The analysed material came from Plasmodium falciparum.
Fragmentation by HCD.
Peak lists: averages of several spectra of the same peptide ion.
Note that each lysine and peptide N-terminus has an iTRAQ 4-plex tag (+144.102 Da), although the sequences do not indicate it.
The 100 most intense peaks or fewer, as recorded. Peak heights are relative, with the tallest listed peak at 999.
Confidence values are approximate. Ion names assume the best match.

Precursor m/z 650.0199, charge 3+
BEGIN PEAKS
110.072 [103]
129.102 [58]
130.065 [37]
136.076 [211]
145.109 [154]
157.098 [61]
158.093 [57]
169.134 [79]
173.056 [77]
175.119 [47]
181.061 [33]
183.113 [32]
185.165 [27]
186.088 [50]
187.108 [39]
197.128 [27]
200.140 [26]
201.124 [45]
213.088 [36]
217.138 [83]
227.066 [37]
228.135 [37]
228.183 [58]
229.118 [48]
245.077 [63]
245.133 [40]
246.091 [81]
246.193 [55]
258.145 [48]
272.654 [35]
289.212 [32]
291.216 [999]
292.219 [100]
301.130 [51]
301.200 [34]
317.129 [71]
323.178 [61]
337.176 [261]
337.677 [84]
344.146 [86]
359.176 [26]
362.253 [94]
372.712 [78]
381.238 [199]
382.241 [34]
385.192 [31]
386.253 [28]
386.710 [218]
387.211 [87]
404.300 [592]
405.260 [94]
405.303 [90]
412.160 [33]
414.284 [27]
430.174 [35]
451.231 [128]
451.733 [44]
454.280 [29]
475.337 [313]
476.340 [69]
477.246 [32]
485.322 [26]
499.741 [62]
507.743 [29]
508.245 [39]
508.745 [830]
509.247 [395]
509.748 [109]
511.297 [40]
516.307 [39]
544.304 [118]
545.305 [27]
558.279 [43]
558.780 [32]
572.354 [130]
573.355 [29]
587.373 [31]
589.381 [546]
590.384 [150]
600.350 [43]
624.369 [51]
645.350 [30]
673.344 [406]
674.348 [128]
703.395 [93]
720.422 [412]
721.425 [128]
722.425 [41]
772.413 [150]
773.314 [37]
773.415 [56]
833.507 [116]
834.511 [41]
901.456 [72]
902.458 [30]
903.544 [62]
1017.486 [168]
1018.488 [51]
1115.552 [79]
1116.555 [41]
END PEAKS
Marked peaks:
- 110.072: imm H
- 136.076: imm Y
- 145.109: tag ion
- 158.093: int. NA-CO
- 186.088: int. NA
- 201.124: int. EV-CO
- 217.138: int. IM-CO
- 227.066: int. ED-H2O
- 229.118: int. EV
- 245.077: int. ED
- 245.133: int. IM
- 246.091: int. MN
- 272.654: b3^2
- 291.216: y1
- 292.219: y1 13C
- 301.130: int. HY
- 317.129: int. MNA
- 337.176: b4^2
- 337.677: b4^2 13C
- 344.146: int. VED
- 359.176: int. IMN
- 381.238: b2
- 382.241: b2 13C
- 386.710: b5^2
- 387.211: b5^2 13C
- 404.300: y2
- 405.303: y2 13C
- 412.160: int. HYE-H2O
- 430.174: int. HYE
- 451.231: b6^2
- 451.733: b6^2 13C
- 475.337: y3
- 476.340: y3 13C
- 499.741: b7-H2O^2
- 508.745: b7^2
- 509.247: b7^2 13C
- 509.748: b7^2 13C2
- 516.307: a3
- 544.304: b3
- 545.305: b3 13C
- 558.279: b8^2
- 558.780: b8^2 13C
- 572.354: y4-NH3
- 573.355: y4-NH3 13C
- 589.381: y4
- 590.384: y4 13C
- 645.350: a4
- 673.344: b4
- 674.348: b4 13C
- 703.395: y5-NH3
- 720.422: y5
- 721.425: y5 13C
- 722.425: y5 13C2
- 772.413: b5
- 773.415: b5 13C
- 833.507: y6
- 834.511: y6 13C
- 901.456: b6
- 902.458: b6 13C
- 1115.552: b8
- 1116.555: b8 13C
Interpretation: VHYEVEDVIMNALK, near certain
Chemical formula: C82[13C]6H142N20[15N]2O25S
Calculated monoisotopic mass: 1947.0379 Da
Share of listed intensity explained: 82%
Cleavages seen: 12 of 13
Source protein: Falcilysin (FLN, Q76NL8)
Location: 478-491
Protein's organism: Plasmodium falciparum
Residues whose order the peaks leave open: V1-H2